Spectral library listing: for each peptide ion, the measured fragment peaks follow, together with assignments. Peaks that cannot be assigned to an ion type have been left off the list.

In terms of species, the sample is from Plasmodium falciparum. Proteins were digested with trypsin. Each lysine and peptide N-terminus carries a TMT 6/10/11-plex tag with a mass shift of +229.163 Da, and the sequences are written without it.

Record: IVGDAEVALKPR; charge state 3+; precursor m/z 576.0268
230.170,100 <tag ion>
556.852,27 <y8^2+>
614.370,27 <b4>
343.253,22 <b1>
175.119,22 <y1>
814.445,21 <b6>
692.411,16 <y11^2+>
456.812,15 <y6^2+>
102.055,13 <Imm-E>
813.549,11 <y5>
685.406,9 <b5>
272.171,9 <y2>
542.385,9 <internal ALK>
315.259,9 <a1>
255.145,7 <y2-NH3>
642.875,7 <y10^2+>
1284.745,4 <y10>
727.952,4 <b10^2+>
742.511,3 <y4>
407.278,3 <y5^2+>
471.349,3 <a3>
158.092,3 <y1-NH3>
442.321,3 <b2>
984.558,3 <b8>
499.344,3 <b3>
796.523,3 <y5-NH3>
How sure: high

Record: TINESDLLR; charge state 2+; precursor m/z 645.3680
889.445,100 <b6>
175.119,95 <y1>
230.170,87 <tag ion>
401.287,70 <y3>
1002.528,27 <b7>
331.217,26 <b1>
603.345,17 <y5>
444.301,16 <b2>
271.176,16 <y2-NH3>
959.513,16 <y8>
158.092,15 <y1-NH3>
687.386,14 <b4>
636.359,12 <parent-H2O^2+>
303.222,12 <a1>
846.429,11 <y7>
636.851,7 <parent-NH3^2+>
112.087,7 <Imm-R-NH3>
288.203,7 <y2>
199.180,7 <internal LL-CO>
774.417,7 <b5>
871.432,6 <b6-H2O>
659.392,5 <a4>
829.405,5 <y7-NH3>
384.260,5 <y3-NH3>
244.093,5 <internal NE>
416.307,4 <a2>
102.055,4 <Imm-E>
732.385,4 <y6>
974.532,4 <a7>
227.175,4 <internal LL>
872.414,4 <b6-NH3>
157.109,3 <y1-H2O>
499.286,3 <y4-NH3>
446.150,3 <internal NESD>
316.150,2 <internal SDL>
229.118,2 <internal DL>
426.290,2 <b2-H2O>
984.519,2 <b7-H2O>
516.312,2 <y4>
746.418,2 <a5>
756.407,2 <b5-H2O>
203.066,2 <internal SD>
How sure: high